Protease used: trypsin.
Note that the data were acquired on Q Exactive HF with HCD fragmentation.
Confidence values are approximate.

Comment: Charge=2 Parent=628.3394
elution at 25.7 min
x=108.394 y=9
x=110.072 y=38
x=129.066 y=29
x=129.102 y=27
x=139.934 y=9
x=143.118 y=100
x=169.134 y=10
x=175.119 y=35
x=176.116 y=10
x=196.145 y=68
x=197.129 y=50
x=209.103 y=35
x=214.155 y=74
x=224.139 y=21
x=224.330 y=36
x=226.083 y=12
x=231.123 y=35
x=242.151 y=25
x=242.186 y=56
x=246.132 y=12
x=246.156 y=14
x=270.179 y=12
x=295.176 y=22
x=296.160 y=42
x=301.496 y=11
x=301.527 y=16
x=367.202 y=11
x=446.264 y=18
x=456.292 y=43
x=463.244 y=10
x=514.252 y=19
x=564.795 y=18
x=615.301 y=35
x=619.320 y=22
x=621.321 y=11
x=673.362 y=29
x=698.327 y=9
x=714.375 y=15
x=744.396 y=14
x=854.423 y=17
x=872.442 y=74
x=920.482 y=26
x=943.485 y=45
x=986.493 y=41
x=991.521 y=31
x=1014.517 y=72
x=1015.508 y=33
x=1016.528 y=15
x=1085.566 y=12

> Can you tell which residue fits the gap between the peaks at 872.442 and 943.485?
The residue mass of alanine (A) is 71.037, which matches the gap of 71.043.

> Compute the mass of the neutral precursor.
M = (m/z − 1.00728) × 2 = 1254.664 Da.

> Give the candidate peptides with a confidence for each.
1. QIAAGTVTMHAR: strong

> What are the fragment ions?
175.119 (y1 +R), 246.156 (y2 +A), 514.252 (y4 +MH), 615.301 (y5 +T), 714.375 (y6 +V), 872.442 (y8 +GT), 943.485 (y9 +A), 1014.517 (y10 +A), 242.151 (b2 +QI), 224.139 (b2-H2O), 295.176 (b3-H2O), 296.160 (b3-NH3), 367.202 (b4-NH3), 214.155 (a2), 129.066 (internal AG), 209.103 (internal HA), 110.072 (imm. H)

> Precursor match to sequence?
From the calculated m/z, 628.3324, an error of +11.1 ppm follows.

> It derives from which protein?
Fumarate reductase/succinate dehydrogenase flavoprotein subunit (OGH68_33750, A0ABY6IG16), residues 187 to 198.

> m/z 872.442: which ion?
m/z 872.442: y8, the last 8 residues (GTVTMHAR), charge 1+.

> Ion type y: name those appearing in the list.
y1, y2, y4, y5, y6, y8, y9 and y10.